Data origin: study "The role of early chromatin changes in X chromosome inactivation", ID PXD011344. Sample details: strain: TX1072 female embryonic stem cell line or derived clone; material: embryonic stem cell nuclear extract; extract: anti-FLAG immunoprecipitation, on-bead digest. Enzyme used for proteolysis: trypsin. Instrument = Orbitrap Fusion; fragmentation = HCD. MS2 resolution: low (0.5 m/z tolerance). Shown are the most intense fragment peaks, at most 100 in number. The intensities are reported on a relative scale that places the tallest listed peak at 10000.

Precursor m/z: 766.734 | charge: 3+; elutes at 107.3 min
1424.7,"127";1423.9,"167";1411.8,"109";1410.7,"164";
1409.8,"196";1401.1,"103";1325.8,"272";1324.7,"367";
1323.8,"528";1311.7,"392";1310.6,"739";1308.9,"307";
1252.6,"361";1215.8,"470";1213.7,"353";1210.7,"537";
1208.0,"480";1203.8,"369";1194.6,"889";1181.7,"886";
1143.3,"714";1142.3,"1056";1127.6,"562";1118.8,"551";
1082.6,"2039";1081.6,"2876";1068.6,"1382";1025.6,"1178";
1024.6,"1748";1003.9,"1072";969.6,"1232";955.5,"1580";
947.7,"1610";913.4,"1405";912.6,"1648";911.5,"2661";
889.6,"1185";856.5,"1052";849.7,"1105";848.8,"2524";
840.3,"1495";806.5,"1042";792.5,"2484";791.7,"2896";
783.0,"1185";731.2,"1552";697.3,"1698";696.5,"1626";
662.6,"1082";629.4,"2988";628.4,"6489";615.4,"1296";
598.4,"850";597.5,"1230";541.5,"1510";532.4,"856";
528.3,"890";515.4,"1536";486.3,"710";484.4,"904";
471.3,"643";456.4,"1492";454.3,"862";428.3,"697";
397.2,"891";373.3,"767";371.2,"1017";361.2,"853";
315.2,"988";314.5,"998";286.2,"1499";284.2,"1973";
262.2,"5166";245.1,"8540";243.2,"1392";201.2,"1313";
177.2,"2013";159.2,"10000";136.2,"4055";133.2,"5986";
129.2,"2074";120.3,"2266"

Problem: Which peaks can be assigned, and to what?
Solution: 159.2 immonium W, 201.2 b2, 245.1 y2-NH3, 262.2 y2, 361.2 y3, 456.4 b9++, 515.4 b5, 532.4 b11-H2O++, 541.5 b11++, 628.4 b6, 629.4 b6 M+1, 662.6 b13++, 783.0 b16-H2O++, 848.8 b17++, 911.5 b9, 912.6 b9 M+1, 969.6 b19++, 1024.6 b10, 1025.6 b10 M+1, 1081.6 b11, 1082.6 b11 M+1, 1194.6 b12, 1323.8 b13, 1324.7 b13 M+1, 1410.7 b14, 1411.8 b14 M+1

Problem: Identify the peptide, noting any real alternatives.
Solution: LSGKELPADLGLESGDLIEVWG, 0.98